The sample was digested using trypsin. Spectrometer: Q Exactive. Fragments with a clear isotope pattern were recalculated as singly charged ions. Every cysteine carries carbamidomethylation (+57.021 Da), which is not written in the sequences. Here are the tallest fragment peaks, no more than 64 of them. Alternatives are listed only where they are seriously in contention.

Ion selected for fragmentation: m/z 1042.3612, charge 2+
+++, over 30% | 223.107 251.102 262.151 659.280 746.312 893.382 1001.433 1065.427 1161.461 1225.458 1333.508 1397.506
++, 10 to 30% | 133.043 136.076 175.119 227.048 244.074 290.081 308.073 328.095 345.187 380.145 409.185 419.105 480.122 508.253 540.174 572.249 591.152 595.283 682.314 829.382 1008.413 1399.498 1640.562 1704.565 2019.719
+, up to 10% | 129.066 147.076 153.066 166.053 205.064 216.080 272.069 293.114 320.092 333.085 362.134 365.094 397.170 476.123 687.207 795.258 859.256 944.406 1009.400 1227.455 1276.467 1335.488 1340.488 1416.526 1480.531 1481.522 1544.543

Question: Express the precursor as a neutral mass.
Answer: Subtract 1.00728 from the m/z and multiply the result by 2: 2082.708 Da.

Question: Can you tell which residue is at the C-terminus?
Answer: R = arginine.

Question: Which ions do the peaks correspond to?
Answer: y1+ 175.119; y2+ 262.151; y3+ 409.185; y4+ 572.249; y5+ 659.280; y6+ 746.312; y7+ 893.382; y8+ 1008.413; y9+ 1065.427; y10+ 1225.458; y11+ 1340.488; y12+ 1397.506; y13+ 1544.543; y14+ 1704.565; b2+ 251.102; b3+ 380.145; b4+ 540.174; b5+ 687.207; b7+ 859.256; y3-CH4SO+ 345.187; y4-CH4SO+ 508.253; y5-CH4SO+ 595.283; y6-CH4SO+ 682.314; y7-CH4SO+ 829.382; y8-CH4SO+ 944.406; y9-CH4SO+ 1001.433; y10-CH4SO+ 1161.461; y12-CH4SO+ 1333.508; b3-H2O+ 362.134; b7-CH4SO+ 795.258; a2+ 223.107; internal M[+15.9949]G 205.064; internal EC-H2O 272.069; internal EC 290.081; internal YE 293.114; internal CM[+15.9949] 308.073; internal M[+15.9949]GD 320.092; internal GDC 333.085; internal CM[+15.9949]G 365.094; internal CM[+15.9949]GD 480.122; Imm-C(cam) 133.043; Imm-Y 136.076

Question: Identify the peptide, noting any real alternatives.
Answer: SYECM[+15.9949]GDCGDFSSYM[+15.9949]SR, 0.99

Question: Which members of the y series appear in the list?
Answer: y1, y2, y3, y4, y5, y6, y7, y8, y9, y10, y11, y12, y13 and y14.

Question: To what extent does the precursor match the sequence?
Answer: The calculated value is m/z 1042.3605, and the resulting error is +0.7 ppm.

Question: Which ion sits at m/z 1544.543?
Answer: Ion y13+ is the peak at m/z 1544.543: the last 13 residues (MGDCGDFSSYMSR), charge 1+.

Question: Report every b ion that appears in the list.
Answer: b2, b3, b4, b5 and b7.